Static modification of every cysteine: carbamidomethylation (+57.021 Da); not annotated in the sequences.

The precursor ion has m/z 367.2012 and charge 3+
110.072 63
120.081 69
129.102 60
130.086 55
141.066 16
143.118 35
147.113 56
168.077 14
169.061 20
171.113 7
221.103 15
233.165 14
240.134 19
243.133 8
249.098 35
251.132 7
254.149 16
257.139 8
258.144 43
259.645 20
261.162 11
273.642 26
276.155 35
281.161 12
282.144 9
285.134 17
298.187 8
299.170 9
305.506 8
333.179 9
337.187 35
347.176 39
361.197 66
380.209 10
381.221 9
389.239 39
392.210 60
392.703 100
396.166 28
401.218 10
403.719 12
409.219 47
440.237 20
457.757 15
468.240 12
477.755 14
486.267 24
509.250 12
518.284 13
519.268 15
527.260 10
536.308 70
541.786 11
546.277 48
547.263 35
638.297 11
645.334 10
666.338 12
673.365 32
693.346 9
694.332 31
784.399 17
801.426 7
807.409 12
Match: QGLQHFLEK, probability 99%
PTMs: none
Cleavages seen: 8 of 8
From protein: Sorting nexin-11 (SNX11, Q9Y5W9)
Location: 101-109
Measured neutral mass: 1098.582 Da
Order not shown by the fragments: none
Assignments:
Imm-H	110.072
Imm-F	120.081
y1-H2O	129.102
y1-NH3	130.086
internal GL-CO	143.118
y1	147.113
b2-H2O	168.077
b2-NH3	169.061
internal GL	171.113
internal FL-CO	233.165
internal LE	243.133
internal HF-CO	257.139
y2-H2O	258.144
internal FL	261.162
b5-H2O++	273.642
y2	276.155
b3-H2O	281.161
b3-NH3	282.144
internal HF	285.134
b3	299.170
y7+++	305.506
y5++	337.187
b6-H2O++	347.176
precursor-H2O+++	361.197
y3	389.239
y6-H2O++	392.210
y6-NH3++	392.703
y6++	401.218
b7-H2O++	403.719
b4-H2O	409.219
y7++	457.757
b8-H2O++	468.240
y8-NH3++	477.755
y8++	486.267
internal HFLE	527.260
y4	536.308
b5-H2O	546.277
b5-NH3	547.263
y5	673.365
b6-H2O	693.346
b6-NH3	694.332
y6-NH3	784.399
y6	801.426
b7-NH3	807.409

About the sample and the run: Species of origin: Homo sapiens. Proteolytic enzyme: trypsin. The method of fragmentation was HCD.